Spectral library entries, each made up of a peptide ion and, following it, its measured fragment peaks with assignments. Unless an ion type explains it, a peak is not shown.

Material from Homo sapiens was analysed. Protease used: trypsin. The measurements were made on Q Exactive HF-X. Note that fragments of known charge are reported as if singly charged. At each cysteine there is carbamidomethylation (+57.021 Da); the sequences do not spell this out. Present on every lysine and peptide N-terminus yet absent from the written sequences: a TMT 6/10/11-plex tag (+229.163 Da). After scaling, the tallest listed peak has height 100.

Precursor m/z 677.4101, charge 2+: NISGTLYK
136.076; 6 "Y immonium"
230.171; 100 "whole tag"
316.219; 3 "a1"
344.214; 17 "b1"
376.276; 24 "y1"
429.303; 6 "a2"
457.299; 7 "b2"
539.340; 7 "y2"
544.331; 4 "b3"
652.426; 3 "y3"
674.405; 3 "a5"
702.401; 7 "b5"
810.495; 4 "y5"
815.487; 4 "b6"
897.527; 7 "y6"
1010.611; 2 "y7"
1353.818; 40 "parent"
Confidence: 99%

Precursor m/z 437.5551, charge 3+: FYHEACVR
102.055; 6 "E immonium"
110.072; 100 "H immonium"
112.087; 2 "R-NH3 immonium"
120.081; 4 "F immonium"
133.043; 8 "C(cam) immonium"
136.076; 16 "Y immonium"
158.093; 6 "y1-NH3"
175.119; 20 "y1"
230.171; 50 "whole tag"
232.076; 6 "int. AC"
232.112; 6 "int. CV-CO"
257.162; 6 "y2-NH3"
260.107; 2 "int. CV"
267.110; 2 "int. HE"
274.188; 4 "y2"
343.108; 6 "int. EAC-H2O"
349.245; 14 "a1"
361.118; 4 "int. EAC"
377.240; 52 "b1"
417.192; 4 "y3-NH3"
434.219; 7 "y3"
488.230; 1 "y4-NH3"
505.256; 25 "y4"
512.308; 17 "a2"
540.303; 49 "b2"
616.289; 4 "y5-H2O"
634.299; 21 "y5"
649.368; 13 "a3"
677.363; 10 "b3"
771.359; 6 "y6"
806.405; 5 "b4"
877.442; 3 "b5"
Confidence: 99%

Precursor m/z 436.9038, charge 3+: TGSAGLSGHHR
110.072; 100 "H immonium"
158.093; 23 "y1-NH3"
175.119; 83 "y1"
225.123; 24 "y3++"
230.171; 35 "whole tag"
312.178; 37 "y2"
388.240; 19 "b2"
475.273; 63 "b3"
506.259; 28 "y4"
546.310; 36 "b4"
576.263; 11 "y5-NH3"
593.291; 49 "y5"
603.331; 79 "b5"
Confidence: 99%

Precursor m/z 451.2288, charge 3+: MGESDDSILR
102.055; 18 "E immonium"
112.087; 5 "R-NH3 immonium"
157.109; 3 "y1-H2O"
158.093; 17 "y1-NH3"
173.129; 14 "int. SI-CO"
175.072; 10 "int. SD-CO"
175.120; 100 "y1"
185.056; 9 "int. SD-H2O"
187.072; 5 "int. GE"
201.124; 7 "int. SI"
203.067; 18 "int. SD"
230.171; 53 "whole tag"
231.062; 5 "int. DD"
271.177; 25 "y2-NH3"
288.204; 59 "y2"
300.084; 5 "int. SDD-H2O"
318.094; 5 "int. SDD"
333.217; 16 "a1"
361.212; 41 "b1"
390.238; 6 "a2"
401.288; 28 "y3"
418.233; 64 "b2"
488.320; 50 "y4"
519.281; 33 "a3"
547.276; 50 "b3"
585.337; 6 "y5-H2O"
603.348; 27 "y5"
606.314; 7 "a4"
616.298; 13 "b4-H2O"
634.309; 10 "b4"
700.364; 3 "y6-H2O"
718.375; 8 "y6"
731.326; 4 "b5-H2O"
749.336; 12 "b5"
805.408; 3 "y7"
864.363; 8 "b6"
Confidence: 99%